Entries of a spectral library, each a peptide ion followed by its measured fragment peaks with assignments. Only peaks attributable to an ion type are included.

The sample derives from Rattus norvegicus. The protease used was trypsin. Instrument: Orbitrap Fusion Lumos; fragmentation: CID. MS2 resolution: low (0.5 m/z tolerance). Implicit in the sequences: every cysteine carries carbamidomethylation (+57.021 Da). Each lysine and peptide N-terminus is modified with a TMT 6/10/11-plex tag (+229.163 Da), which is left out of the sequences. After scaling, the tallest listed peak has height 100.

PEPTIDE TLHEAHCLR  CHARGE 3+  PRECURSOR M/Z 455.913
175.08 6 y1
291.25 22 b3²⁺
293.21 6 y4²⁺
328.78 17 y5²⁺
355.77 28 b4²⁺
384.16 14 y6-H2O²⁺
391.31 23 b5²⁺
393.34 6 y6²⁺
444.36 25 b2
449.85 100 precursor-H2O³⁺
539.97 8 b7²⁺
581.19 12 b3
585.26 24 y4
656.28 23 y5
657.20 6 y5 isotope
710.39 8 b4
785.33 7 y6
How sure: secure

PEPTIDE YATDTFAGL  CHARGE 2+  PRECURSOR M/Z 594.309
189.20 5 y2
260.15 9 y3
407.24 5 y4
585.33 100 precursor-H2O²⁺
680.31 3 b4
781.37 9 b5
928.48 34 b6
999.51 35 b7
1056.55 14 b8
How sure: secure

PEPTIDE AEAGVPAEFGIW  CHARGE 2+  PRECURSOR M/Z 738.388
318.23 5 y2
522.26 10 y4
651.36 8 y5
657.31 100 b5
729.42 20 precursor-H2O²⁺
819.38 82 y7
820.29 5 y7 isotope
825.49 10 b7
954.53 21 b8
1101.58 14 b9
1158.59 41 b10
1271.75 8 b11
How sure: secure

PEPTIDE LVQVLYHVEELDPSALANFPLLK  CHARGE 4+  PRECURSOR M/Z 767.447
350.32 23 y4²⁺
376.26 21 y1
423.82 7 y5²⁺
489.30 15 y2
602.45 9 y3
699.49 100 y4
777.10 15 b11²⁺
834.63 40 b12²⁺
846.64 8 y5
960.63 9 y6
962.17 38 b15²⁺
1054.35 17 b17²⁺
1184.91 52 b19²⁺
How sure: secure

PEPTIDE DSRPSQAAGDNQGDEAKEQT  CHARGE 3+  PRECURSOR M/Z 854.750
345.20 17 b1
550.33 3 b9²⁺
588.32 3 b3
607.91 96 b10²⁺
664.96 7 b11²⁺
729.17 19 b12²⁺
734.39 5 y4
772.44 24 b5
815.06 100 b14²⁺
915.06 5 b16²⁺
916.44 5 y6-H2O
934.49 27 y6
935.50 4 y6 isotope
971.62 2 b7
1042.53 2 b8
1049.64 5 y7
1100.80 9 y19-H2O²⁺
1106.53 11 y8
1109.68 57 y19²⁺
1158.16 5 b18²⁺
1214.65 4 b10
1331.61 4 y10-NH3
1348.67 34 y10
1349.67 7 y10 isotope
How sure: secure